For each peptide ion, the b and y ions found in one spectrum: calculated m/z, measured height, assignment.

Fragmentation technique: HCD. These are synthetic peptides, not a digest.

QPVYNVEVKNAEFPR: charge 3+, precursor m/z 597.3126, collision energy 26
1. 226.119	16 "b2"
2. 272.172	58 "y2"
3. 367.185	18 "y6 2+"
4. 419.240	119 "y3"
5. 431.233	171 "y7 2+"
6. 480.767	205 "y8 2+"
7. 545.288	163 "y9 2+"
8. 548.283	147 "y4"
9. 586.309	113 "b10 2+"
10. 594.822	288 "y10 2+"
11. 619.320	145 "y5"
12. 651.844	655 "y11 2+"
13. 733.363	1000 "y6"
14. 733.375	1000 "y12 2+"
15. 782.910	347 "y13 2+"
16. 861.458	92 "y7"
17. 960.526	30 "y8"
18. 1089.569	24 "y9"

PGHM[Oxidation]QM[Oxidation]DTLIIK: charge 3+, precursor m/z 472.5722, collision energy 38
1. 146.574	20 "b3 2+"
2. 147.113	1000 "y1"
3. 155.081	74 "b2"
4. 187.144	65 "y3 2+"
5. 220.092	30 "b4 2+"
6. 260.197	583 "y2"
7. 284.121	187 "b5 2+"
8. 292.140	334 "b3"
9. 357.639	77 "b6 2+"
10. 373.281	182 "y3"
11. 415.152	400 "b7 2+"
12. 425.241	15 "y7 2+"
13. 439.176	160 "b4"
14. 465.676	343 "b8 2+"
15. 486.365	115 "y4"
16. 522.218	38 "b9 2+"
17. 567.234	95 "b5"
18. 587.413	83 "y5"
19. 702.440	88 "y6"
20. 714.270	34 "b6"
21. 829.297	45 "b7"
22. 930.344	88 "b8"
23. 1043.428	70 "b9"

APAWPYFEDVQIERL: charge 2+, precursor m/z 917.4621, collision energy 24
1. 169.097	45 "b2"
2. 240.134	152 "b3"
3. 288.203	26 "y2"
4. 417.246	23 "y3"
5. 426.214	435 "b4"
6. 523.266	15 "b5"
7. 658.388	22 "y5"
8. 686.330	29 "b6"
9. 704.859	220 "y11 2+"
10. 757.457	33 "y6"
11. 797.899	220 "y12 2+"
12. 833.398	36 "b7"
13. 851.915	47 "b14 2+"
14. 872.484	39 "y7"
15. 881.944	79 "y14 2+"
16. 1001.526	35 "y8"
17. 1148.595	65 "y9"
18. 1311.658	69 "y10"
19. 1408.711	1000 "y11"
20. 1594.790	32 "y12"
21. 1665.827	29 "y13"

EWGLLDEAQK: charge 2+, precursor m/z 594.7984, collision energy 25
1. 147.113	85 "y1"
2. 275.171	37 "y2"
3. 316.129	97 "b2"
4. 346.208	57 "y3"
5. 352.185	24 "y6 2+"
6. 373.151	67 "b3"
7. 408.727	24 "y7 2+"
8. 437.237	39 "y8 2+"
9. 475.251	105 "y4"
10. 486.235	37 "b4"
11. 530.277	41 "y9 2+"
12. 590.278	617 "y5"
13. 599.319	25 "b5"
14. 703.362	1000 "y6"
15. 714.346	6 "b6"
16. 816.446	98 "y7"
17. 843.388	3 "b7"
18. 873.468	661 "y8"
19. 914.425	4 "b8"
20. 1042.484	3 "b9"
21. 1059.547	8 "y9"

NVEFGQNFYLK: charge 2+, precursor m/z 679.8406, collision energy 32
1. 147.113	234 "y1"
2. 214.119	1000 "b2"
3. 260.197	201 "y2"
4. 343.161	474 "b3"
5. 423.260	253 "y3"
6. 508.764	34 "y8 2+"
7. 570.329	182 "y4"
8. 684.372	190 "y5"
9. 812.430	95 "y6"
10. 869.452	646 "y7"
11. 1016.520	785 "y8"
12. 1145.563	899 "y9"